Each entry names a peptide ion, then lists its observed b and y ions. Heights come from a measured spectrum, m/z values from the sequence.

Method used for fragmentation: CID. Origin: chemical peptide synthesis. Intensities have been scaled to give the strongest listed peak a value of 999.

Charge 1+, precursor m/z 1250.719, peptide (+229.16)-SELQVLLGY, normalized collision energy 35
'446.245': 80 <b2>
'559.329': 100 <b3>
'687.387': 490 <b4>
'786.456': 679 <b5>
'899.540': 979 <b6>
'1012.624': 999 <b7>
'1069.646': 480 <b8>

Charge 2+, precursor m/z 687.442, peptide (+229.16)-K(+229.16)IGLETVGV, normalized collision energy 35
'435.812': 50 <b4^2+>
'500.334': 410 <b5^2+>
'550.858': 999 <b6^2+>
'587.428': 90 <b1>
'600.392': 719 <b7^2+>
'628.903': 639 <b8^2+>
'700.512': 20 <b2>
'757.534': 10 <b3>
'787.456': 10 <y8>
'870.618': 30 <b4>
'999.660': 50 <b5>
'1100.708': 40 <b6>
'1199.776': 10 <b7>

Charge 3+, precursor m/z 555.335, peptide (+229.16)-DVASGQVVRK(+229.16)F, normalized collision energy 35
'340.226': 11 <y3^2+>
'345.197': 272 <b1>
'389.760': 57 <y4^2+>
'439.295': 45 <y5^2+>
'444.266': 159 <b2>
'503.324': 23 <y6^2+>
'515.303': 261 <b3>
'523.344': 340 <y2>
'531.835': 57 <y7^2+>
'571.330': 91 <b9^2+>
'575.351': 91 <y8^2+>
'602.335': 170 <b4>
'610.869': 272 <y9^2+>
'659.356': 102 <b5>
'660.404': 999 <y10^2+>
'679.445': 34 <y3>
'778.514': 23 <y4>
'787.415': 363 <b6>
'877.582': 11 <y5>
'886.483': 148 <b7>
'985.552': 34 <b8>
'1062.662': 23 <y7>
'1149.694': 23 <y8>

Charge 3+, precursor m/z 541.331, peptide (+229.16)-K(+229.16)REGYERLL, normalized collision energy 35
'245.186': 50 <y2>
'294.218': 50 <b1^2+>
'372.268': 225 <b2^2+>
'401.287': 375 <y3>
'436.790': 150 <b3^2+>
'440.232': 125 <y7^2+>
'465.300': 150 <b4^2+>
'518.283': 150 <y8^2+>
'530.330': 625 <y4>
'546.832': 75 <b5^2+>
'587.428': 75 <b1>
'611.353': 999 <b6^2+>
'689.404': 125 <b7^2+>
'693.393': 75 <y5>
'745.946': 50 <b8^2+>
'750.414': 250 <y6>
'879.457': 175 <y7>